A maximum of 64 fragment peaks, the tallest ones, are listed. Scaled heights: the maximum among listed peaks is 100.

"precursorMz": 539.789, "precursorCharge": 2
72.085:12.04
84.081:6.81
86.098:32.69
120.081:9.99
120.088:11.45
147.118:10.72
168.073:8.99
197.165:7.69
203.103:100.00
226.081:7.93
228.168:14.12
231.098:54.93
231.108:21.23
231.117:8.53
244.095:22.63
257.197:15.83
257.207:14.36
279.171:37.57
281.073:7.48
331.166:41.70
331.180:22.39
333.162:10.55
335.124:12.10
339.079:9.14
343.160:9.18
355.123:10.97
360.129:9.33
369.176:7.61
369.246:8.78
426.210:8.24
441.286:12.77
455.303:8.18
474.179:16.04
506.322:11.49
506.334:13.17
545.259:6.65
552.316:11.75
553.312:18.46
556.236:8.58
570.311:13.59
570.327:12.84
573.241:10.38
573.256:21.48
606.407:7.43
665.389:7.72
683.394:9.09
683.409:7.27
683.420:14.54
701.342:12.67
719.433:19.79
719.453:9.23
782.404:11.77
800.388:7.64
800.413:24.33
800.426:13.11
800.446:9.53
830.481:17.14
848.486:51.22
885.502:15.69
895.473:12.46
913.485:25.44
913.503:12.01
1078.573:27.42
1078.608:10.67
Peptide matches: {"TEENVKVLF": 0.90}
Modified residues: none
Chemical formula: C49H79N11O16
Calculated mass: 1077.5706 Da
Share of listed intensity explained: 53%
Cleavages seen: 7 of 8
Source protein: Phosphatidylinositol 3,4,5-trisphosphate-dependent Rac exchanger 1 protein (PREX1, Q8TCU6)
Position in protein: 92-100
Taxon: Homo sapiens
Order not shown by the fragments: T1-E2
Identified fragments: 279.171 [y2], 506.334 [y4], 719.453 [y6], 848.486 [y7], 231.098 [b2], 474.179 [b4], 573.256 [b5], 701.342 [b6], 800.413 [b7], 913.503 [b8], 830.481 [y7-H2O], 556.236 [b5-NH3], 782.404 [b7-H2O], 895.473 [b8-H2O], 203.103 [a2], 545.259 [a5], 885.502 [a8], 1078.573 [precursor], 226.081 [internal EN-H2O], 244.095 [internal EN], 343.160 [internal ENV], 441.286 [internal NVKV], 84.081 [imm(K-NH3)], 86.098 [imm(L/I)], 120.081 [imm(F)]

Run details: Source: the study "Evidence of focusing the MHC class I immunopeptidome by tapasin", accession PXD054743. Source organism: Homo sapiens. A protease was not used on the sample before the peptides were measured. The mass spectrometer used for acquisition was TripleTOF 5600.